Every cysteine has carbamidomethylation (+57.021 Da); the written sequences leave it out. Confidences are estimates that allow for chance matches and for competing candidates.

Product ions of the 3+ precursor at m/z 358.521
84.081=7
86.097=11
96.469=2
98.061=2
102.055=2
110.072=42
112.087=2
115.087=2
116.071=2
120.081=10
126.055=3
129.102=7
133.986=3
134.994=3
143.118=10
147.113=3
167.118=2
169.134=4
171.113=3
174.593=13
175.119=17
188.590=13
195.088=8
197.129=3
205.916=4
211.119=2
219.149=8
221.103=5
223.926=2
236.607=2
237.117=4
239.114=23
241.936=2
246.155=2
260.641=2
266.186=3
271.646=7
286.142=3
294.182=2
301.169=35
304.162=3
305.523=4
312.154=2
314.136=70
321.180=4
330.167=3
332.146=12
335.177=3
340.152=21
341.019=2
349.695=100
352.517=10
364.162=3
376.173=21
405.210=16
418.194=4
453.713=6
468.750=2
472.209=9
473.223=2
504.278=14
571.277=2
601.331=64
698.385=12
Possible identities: {"HTHPPVTER": "99%"}
PTMs: none; Theoretical neutral mass: 1072.5414 Da; Share of listed intensity explained: 60%; Precursor neutral mass: 1072.541 Da; Residues whose order the peaks leave open: none
Explained peaks: 102.055 (imm(E)), 110.072 (imm(H)), 112.087 (imm(R-NH3)), 169.134 (int PV-CO), 175.119 (y(1)+), 188.590 (b(3)++), 197.129 (int PV), 211.119 (a(2)+), 221.103 (b(2)-H2O+), 237.117 (b(4)++), 239.114 (b(2)+), 294.182 (int PPV), 301.169 (y(5)++), 304.162 (y(2)+), 312.154 (int VTE-H2O), 330.167 (int VTE), 335.177 (b(6)++), 349.695 (y(6)++), 352.517 (precursor-H2O+++), 376.173 (b(3)+), 405.210 (y(3)+), 468.750 (y(8)++), 473.223 (b(4)+), 504.278 (y(4)+), 601.331 (y(5)+), 698.385 (y(6)+)

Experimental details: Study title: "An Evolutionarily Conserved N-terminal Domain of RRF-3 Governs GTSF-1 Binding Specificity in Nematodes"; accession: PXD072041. The study's record names Caenorhabditis briggsae and Pristionchus pacificus. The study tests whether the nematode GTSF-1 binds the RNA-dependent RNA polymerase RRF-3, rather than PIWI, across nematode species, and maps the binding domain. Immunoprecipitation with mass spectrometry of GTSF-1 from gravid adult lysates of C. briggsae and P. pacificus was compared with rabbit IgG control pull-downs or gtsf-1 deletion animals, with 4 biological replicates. Conditions of this sample: material: whole animals (gravid adults); genotype: wild type; treatment: IgG control (rabbit IgG); time: adult; extract: immunoprecipitation. Proteins were digested with trypsin. Precursors were fragmented using HCD; instrument: Q Exactive Plus.